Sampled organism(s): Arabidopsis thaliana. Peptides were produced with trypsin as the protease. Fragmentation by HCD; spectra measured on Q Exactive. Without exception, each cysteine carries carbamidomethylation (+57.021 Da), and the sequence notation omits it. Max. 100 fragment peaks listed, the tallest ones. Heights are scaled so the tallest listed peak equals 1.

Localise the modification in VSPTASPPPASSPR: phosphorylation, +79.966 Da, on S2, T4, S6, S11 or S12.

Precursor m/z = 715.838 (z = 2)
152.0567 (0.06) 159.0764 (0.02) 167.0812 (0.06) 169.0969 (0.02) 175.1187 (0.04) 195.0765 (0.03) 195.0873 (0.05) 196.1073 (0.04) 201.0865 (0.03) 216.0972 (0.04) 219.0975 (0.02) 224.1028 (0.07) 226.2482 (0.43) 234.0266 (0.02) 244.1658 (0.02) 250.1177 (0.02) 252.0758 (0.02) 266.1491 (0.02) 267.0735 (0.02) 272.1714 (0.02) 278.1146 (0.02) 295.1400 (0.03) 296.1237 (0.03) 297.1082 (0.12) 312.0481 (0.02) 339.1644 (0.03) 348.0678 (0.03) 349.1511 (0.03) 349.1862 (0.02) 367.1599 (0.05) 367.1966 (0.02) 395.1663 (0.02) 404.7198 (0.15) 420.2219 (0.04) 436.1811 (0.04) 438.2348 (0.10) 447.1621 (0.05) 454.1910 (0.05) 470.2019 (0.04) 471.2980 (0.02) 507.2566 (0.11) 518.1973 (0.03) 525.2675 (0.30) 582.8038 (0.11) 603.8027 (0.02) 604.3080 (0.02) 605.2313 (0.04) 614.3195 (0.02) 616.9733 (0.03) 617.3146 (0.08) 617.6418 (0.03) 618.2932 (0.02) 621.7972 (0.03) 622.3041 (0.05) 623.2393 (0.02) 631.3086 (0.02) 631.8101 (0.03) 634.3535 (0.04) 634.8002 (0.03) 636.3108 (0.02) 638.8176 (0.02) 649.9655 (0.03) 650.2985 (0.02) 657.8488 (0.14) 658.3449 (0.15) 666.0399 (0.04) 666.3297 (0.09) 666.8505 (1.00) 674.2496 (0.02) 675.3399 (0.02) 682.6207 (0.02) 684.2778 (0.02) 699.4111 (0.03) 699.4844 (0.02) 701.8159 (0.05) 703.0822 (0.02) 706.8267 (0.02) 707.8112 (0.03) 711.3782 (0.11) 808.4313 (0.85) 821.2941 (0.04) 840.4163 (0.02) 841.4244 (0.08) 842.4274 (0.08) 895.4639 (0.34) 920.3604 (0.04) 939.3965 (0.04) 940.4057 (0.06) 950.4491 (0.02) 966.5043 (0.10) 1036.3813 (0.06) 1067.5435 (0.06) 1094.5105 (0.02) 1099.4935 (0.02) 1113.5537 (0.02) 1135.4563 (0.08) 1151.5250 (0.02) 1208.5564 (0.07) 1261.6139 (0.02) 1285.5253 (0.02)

A fit to b2 at 267.0735, y12^2 at 582.8038 and y11 at 1067.5435 is obtained with S2 and not with T4. It is S2, and not S6, that fits y12^2 at 582.8038, y9 at 895.4639 and y10 at 966.5043. The assignment to S2 agrees with y8^2 at 404.7198, y8 at 808.4313 and y9 at 895.4639, while the assignment to S11 does not. Assigned site S2: VS(ph)PTASPPPASSPR.

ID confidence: confident, 99%
Fragment annotation:
y1 175.1187
y2 272.1714
y6 614.3195
y7 711.3782
y8 808.4313
y8^2 404.7198
y9 895.4639
y10 966.5043
y11 1067.5435
y12^2 582.8038
b2 267.0735
b6 623.2393
y13-H3PO4^2 617.3146
b2-H3PO4 169.0969
b3-H3PO4 266.1491
b4-H3PO4 367.1966
b4-H2O 447.1621
b5-H3PO4 438.2348
b5-H2O 518.1973
b6-H3PO4 525.2675
b6-H2O 605.2313
precursor-H3PO4^2 666.8505
precursor-H2O^2 706.8267
AS internal 159.0764